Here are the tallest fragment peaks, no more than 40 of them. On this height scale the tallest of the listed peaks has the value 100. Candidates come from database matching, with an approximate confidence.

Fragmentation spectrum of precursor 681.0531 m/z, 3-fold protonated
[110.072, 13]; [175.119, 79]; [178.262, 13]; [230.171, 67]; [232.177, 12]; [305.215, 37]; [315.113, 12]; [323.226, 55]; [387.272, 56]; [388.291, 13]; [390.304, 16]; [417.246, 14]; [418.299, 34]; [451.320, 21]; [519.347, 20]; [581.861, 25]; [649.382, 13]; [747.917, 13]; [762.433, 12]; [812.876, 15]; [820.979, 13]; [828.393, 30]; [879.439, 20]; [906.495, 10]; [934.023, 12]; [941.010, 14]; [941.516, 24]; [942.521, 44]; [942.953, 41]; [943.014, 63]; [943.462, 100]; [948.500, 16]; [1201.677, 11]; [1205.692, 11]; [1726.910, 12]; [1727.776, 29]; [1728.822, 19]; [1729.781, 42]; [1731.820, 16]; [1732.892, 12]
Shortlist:
1. (+42.01)-SDK(+304.21)SDLK(+304.21)AELER | 90%
Modifications: acetylation on the N-terminus, a TMTpro tag on K3 and a TMTpro tag on K7 | Chemical formula: C75[13C]14H151N19[15N]4O30 | Matched intensity: 19% | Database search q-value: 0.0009 | Neutral mass: 2040.137 Da | Stretches of unproven order: S1-D5, L6-E9, L10-E11
Peaks accounted for: y1 +R at 175.119; y3 +LE at 417.246; y7++ at 581.861; b5 at 879.439; b11++ at 934.023; a3 at 649.382; intact tag at 305.215

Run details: Sample from Mus musculus. The sample: material: heart. Protease: trypsin. The peptide ions were fragmented by HCD; the mass spectrometer was Orbitrap Fusion Lumos.